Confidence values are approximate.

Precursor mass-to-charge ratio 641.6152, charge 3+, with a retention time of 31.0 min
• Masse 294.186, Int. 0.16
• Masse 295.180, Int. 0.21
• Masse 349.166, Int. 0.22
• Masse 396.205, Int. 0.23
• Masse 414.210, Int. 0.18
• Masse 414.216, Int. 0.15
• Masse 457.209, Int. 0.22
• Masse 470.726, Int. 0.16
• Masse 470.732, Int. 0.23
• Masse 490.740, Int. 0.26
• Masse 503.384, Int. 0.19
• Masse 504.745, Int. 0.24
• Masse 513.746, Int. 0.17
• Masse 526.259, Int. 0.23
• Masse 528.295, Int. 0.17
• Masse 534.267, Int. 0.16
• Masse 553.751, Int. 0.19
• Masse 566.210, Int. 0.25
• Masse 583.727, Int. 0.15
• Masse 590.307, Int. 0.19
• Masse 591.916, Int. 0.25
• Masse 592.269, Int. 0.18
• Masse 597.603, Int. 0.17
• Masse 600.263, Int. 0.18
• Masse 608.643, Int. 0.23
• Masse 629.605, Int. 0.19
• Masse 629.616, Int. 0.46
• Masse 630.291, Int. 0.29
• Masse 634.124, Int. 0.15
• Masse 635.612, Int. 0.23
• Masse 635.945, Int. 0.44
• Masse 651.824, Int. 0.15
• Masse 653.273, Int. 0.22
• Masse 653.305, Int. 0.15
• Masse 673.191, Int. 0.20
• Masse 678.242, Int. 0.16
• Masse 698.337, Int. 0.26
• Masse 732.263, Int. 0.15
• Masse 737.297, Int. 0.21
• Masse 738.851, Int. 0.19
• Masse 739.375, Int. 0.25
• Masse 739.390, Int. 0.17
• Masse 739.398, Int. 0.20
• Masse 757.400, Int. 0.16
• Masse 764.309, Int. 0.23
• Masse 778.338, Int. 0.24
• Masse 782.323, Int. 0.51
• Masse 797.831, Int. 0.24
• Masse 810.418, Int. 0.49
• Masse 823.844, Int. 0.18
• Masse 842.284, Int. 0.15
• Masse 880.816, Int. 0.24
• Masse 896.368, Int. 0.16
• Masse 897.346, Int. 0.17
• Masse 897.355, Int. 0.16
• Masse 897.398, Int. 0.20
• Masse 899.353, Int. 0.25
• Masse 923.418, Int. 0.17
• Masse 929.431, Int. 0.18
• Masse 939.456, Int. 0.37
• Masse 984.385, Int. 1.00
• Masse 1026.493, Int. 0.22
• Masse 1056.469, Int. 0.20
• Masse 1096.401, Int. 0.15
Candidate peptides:
1) IYHLPDAESDEDEDFK (confident)
Mods: none; Chemical formula: C84H119N19O33; Calculated mass: 1921.8218 Da; Mass error: +1.0 ppm; Bonds covered: 9 of 15; Protein's organism: Homo sapiens; Order not fixed by the main ion series: I1-Y2, L4-D6, D12-D14, F15-K16
Marked peaks: 294.186 -> y2 | 396.205 -> b3-18 | 414.216 -> b3 | 504.745 -> b9-18^2 | 513.746 -> b9^2 | 583.727 -> y10-18^2 | 635.612 -> precursor-18^3 | 635.945 -> precursor-17^3 | 653.273 -> y5 | 739.375 -> b6 | 764.309 -> y6-18 | 782.323 -> y6 | 810.418 -> b7 | 823.844 -> y14^2 | 896.368 -> y15-18^2 | 897.346 -> y7 | 939.456 -> b8 | 984.385 -> y8 | 1026.493 -> b9 | 1096.401 -> y9-17

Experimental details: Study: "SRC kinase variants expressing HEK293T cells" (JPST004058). Derived from Homo sapiens. Experimental condition: strain: HEK293T; material: cell lysate; extract: TiO2 phosphopeptide enrichment. Enzyme: trypsin.